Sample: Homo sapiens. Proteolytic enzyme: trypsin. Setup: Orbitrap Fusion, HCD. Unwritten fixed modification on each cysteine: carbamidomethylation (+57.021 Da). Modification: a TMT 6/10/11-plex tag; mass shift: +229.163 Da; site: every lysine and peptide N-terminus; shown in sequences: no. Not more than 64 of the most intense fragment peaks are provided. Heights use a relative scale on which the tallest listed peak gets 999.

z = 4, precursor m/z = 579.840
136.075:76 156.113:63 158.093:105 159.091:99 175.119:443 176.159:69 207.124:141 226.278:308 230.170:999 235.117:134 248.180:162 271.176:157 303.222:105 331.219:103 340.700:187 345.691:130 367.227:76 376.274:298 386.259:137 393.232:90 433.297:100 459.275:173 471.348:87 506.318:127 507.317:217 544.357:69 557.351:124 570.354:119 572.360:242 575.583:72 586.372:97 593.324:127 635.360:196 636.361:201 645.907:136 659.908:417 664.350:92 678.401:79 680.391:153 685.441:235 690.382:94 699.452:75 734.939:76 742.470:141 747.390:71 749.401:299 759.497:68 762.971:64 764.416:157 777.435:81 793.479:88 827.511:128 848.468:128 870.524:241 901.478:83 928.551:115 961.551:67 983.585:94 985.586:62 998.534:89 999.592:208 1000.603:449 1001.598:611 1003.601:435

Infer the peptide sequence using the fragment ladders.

The precursor has m/z 579.840 and charge 4+, which gives a neutral mass of 2315.331 Da.

Take water plus a proton (19.018) as the start and read the y series from the C-terminus:
y1 376.274: +357.256 = K(+229.16)
y2 507.317: +131.043 = M
y3 636.361: +129.044 = E
y4 764.416: +128.055 = Q
y5 901.478: +137.062 = H
y6 998.534: +97.056 = P
End of the y ladder to MH+: 1317.80 = an unresolved gap

Here is the b series, read from the N-terminus and starting from a proton (1.007):
b1 393.232: +392.225 = Y with the terminal +229.16
b2 506.318: +113.086 = L/I
b3 635.360: +129.042 = E
b4 749.401: +114.041 = N
b5 848.468: +99.067 = V
b6 961.551: +113.083 = L/I

Given the precursor mass, the b ion at 961.551 and the y ion at 998.534 break bonds that are 357.26 apart: K(+229.16)

So the match is YIENVLKPHQEMK, and its mass works out to 2315.328 Da. The masses do not tell L from I, so that choice is not read from the ladders.

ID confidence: 99%
Assigned peaks: y1 376.274, y2 507.317, y3 636.361, y4 764.416, y5 901.478, y6 998.534, y7^2 678.401, y8^2 734.939, b1 393.232, b2 506.318, b3 635.360, b4 749.401, b5 848.468, b6 961.551, b7^2 659.908, y4-NH3 747.390, precursor-NH3^4 575.583, Imm-Y 136.075, tag ion 230.170